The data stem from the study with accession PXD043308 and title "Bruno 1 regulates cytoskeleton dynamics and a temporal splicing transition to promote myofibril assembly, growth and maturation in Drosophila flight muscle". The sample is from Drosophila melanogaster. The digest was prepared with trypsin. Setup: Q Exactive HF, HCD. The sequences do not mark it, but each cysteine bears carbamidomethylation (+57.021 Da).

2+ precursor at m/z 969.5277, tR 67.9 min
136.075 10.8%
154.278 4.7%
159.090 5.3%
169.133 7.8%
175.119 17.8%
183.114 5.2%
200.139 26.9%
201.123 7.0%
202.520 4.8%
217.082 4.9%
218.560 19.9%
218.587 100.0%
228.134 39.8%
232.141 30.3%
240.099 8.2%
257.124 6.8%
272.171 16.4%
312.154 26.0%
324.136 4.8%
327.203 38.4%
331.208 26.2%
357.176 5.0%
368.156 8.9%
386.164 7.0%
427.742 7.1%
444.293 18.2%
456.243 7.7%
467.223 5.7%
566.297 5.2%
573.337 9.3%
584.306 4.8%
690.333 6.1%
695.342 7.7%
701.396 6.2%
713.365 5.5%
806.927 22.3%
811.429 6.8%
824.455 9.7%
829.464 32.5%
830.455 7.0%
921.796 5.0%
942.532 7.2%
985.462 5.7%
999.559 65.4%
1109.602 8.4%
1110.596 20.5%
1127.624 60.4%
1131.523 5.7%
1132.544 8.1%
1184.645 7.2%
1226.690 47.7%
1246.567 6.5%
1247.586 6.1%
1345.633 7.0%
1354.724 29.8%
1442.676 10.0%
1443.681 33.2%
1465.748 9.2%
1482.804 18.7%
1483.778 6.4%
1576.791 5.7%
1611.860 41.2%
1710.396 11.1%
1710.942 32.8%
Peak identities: y(1) = 175.119 | y(2) = 232.141 | y(3) = 331.208 | y(4) = 444.293 | y(5) = 573.337 | y(6) = 701.396 | y(7) = 829.464 | y(8) = 942.532 | y(9) = 999.559 | y(10) = 1127.624 | y(11) = 1226.690 | y(13) = 1482.804 | y(14) = 1611.860 | b(2) = 228.134 | b(3) = 327.203 | b(4) = 456.243 | b(5) = 584.306 | b(7) = 811.429 | b(10) = 1109.602 | y(10)-NH3 = 1110.596 | b(5)-H2O = 566.297 | b(6)-NH3 = 695.342 | a(2) = 200.139 | internal-QQ = 257.124 | internal-VEQ = 357.176
Top hit: NLVEQQVQGIQQEIVGR
Match probability: 99%
Also possible: none close
PTMs: none | Mass error: +4.0 ppm | Bonds covered: 15 of 16 | Source protein: Fat-body protein 1 (Fbp1, Q04691) | Protein positions: 814-830 | Measured neutral mass: 1937.041 Da | Specificity: one end was not made by the enzyme | Order not fixed by the main ion series: N1-L2